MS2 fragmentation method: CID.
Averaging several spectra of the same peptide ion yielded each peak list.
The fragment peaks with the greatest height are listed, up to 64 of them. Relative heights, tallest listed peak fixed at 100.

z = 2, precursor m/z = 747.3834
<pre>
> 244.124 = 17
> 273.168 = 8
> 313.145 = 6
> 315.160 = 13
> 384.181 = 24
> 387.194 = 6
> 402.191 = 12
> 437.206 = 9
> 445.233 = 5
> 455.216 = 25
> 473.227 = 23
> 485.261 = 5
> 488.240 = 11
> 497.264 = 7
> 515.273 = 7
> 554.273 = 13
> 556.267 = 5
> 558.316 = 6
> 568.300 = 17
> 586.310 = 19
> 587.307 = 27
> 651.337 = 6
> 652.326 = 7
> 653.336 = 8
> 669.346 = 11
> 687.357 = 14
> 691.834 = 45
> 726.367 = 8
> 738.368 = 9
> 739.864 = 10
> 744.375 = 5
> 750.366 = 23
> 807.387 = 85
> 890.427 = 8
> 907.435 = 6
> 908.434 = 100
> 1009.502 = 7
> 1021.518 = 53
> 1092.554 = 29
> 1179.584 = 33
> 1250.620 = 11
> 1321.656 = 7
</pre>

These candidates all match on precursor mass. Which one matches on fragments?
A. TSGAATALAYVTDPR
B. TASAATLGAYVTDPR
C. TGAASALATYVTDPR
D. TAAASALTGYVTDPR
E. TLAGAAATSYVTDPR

D. The number of matched b and y ions is 7 for A, 9 for B, 6 for C, 19 for D and 8 for E.

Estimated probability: 0.99
Explained peaks:
244.124	b3
315.160	b4
384.181	b5-H2O
387.194	y3
402.191	b5
445.233	a6
455.216	b6-H2O
473.227	b6
488.240	y4
558.316	a7
568.300	b7-H2O
586.310	b7
587.307	y5
652.326	y13-H2O++
669.346	b8-H2O
687.357	b8
726.367	b9-H2O
738.368	prec-H2O++
744.375	b9
750.366	y6
807.387	y7
890.427	y8-H2O
907.435	b10
908.434	y8
1021.518	y9
1092.554	y10
1179.584	y11
1250.620	y12
1321.656	y13